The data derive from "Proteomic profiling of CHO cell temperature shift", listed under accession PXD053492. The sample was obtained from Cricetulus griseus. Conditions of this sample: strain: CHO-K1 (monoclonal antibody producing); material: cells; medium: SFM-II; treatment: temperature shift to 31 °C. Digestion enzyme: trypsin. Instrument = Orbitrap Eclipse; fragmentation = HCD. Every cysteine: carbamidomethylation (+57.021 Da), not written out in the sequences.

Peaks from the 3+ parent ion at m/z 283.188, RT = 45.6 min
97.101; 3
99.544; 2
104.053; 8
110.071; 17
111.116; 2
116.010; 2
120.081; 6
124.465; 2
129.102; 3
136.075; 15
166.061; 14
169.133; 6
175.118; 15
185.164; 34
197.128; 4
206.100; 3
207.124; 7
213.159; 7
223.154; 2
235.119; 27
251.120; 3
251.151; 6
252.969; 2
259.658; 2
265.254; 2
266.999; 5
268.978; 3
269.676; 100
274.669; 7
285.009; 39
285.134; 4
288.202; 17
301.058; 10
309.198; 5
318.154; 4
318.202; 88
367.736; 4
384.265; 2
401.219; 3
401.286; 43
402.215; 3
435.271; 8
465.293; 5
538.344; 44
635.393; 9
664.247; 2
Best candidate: IVPHLLR
Confidence: 99%
Formula: C40H70N12O8; Monoisotopic mass: 846.5440 Da; Intensity explained: 72%; Bond coverage: 6 of 6; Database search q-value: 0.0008; Order taken from the database: none
Peak labels:
- Imm-H, 110.071
- internal VP-28, 169.133
- y(1), 175.118
- a(2), 185.164
- internal VP, 197.128
- internal PH-28, 207.124
- b(2), 213.159
- internal HL-28, 223.154
- internal PH, 235.119
- internal HL, 251.151
- y(4)^2+, 269.676
- y(2), 288.202
- y(5)^2+, 318.202
- y(6)^2+, 367.736
- y(3), 401.286
- y(4), 538.344
- y(5), 635.393